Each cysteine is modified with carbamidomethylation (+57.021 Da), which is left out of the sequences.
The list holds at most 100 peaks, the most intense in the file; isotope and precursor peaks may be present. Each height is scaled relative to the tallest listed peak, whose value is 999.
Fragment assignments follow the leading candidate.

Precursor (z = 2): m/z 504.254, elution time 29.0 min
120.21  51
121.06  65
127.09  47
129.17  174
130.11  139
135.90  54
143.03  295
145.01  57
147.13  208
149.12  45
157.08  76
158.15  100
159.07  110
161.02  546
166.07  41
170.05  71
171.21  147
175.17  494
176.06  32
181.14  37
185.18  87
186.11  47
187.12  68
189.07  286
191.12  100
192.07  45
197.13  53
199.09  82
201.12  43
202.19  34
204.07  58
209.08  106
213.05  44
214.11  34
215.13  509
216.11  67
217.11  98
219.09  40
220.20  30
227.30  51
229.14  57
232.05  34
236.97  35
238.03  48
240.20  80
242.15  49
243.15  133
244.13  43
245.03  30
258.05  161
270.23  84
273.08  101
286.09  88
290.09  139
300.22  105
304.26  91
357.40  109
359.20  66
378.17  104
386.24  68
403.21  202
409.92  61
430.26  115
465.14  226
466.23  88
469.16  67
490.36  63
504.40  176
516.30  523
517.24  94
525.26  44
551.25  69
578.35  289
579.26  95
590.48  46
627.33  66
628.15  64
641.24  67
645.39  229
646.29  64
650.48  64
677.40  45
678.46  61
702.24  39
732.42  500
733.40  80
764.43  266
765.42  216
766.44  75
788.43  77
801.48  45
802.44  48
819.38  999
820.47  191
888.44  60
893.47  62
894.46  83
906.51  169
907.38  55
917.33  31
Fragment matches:
175.17,y1
290.09,y2
403.21,y3
516.30,y4
645.39,y5
732.42,y6
819.38,y7
906.51,y8
189.07,b2
157.08,y1-H2O
273.08,y2-NH3
386.24,y3-NH3
627.33,y5-H2O
801.48,y7-H2O
802.44,y7-NH3
888.44,y8-H2O
258.05,b3-H2O
161.02,a2
517.24,y4 13C
646.29,y5 13C
733.40,y6 13C
820.47,y7 13C
907.38,y8 13C
Ranked matches:
- TSSSELLDR [0.99]
Modified residues: none
Molecular formula: C40H70N12O18
Theoretical neutral mass: 1006.4931 Da
Matched intensity: 43%
Cleavages seen: 8 of 8
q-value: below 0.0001
From protein: Short-chain dehydrogenase/reductase SDR (MSMEI_5851, I7GFZ0)
Taxon: Mycolicibacterium smegmatis
Order taken from the database: none

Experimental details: Organism of origin: Mycolicibacterium smegmatis. Sample conditions: material: whole cells; medium: Middlebrook 7H9; time: mid-exponential phase (OD600 0.8); genotype: nagA deletion mutant. Protease used: trypsin. Run on Orbitrap Fusion. Expect fragment mass errors of up to 0.5 m/z.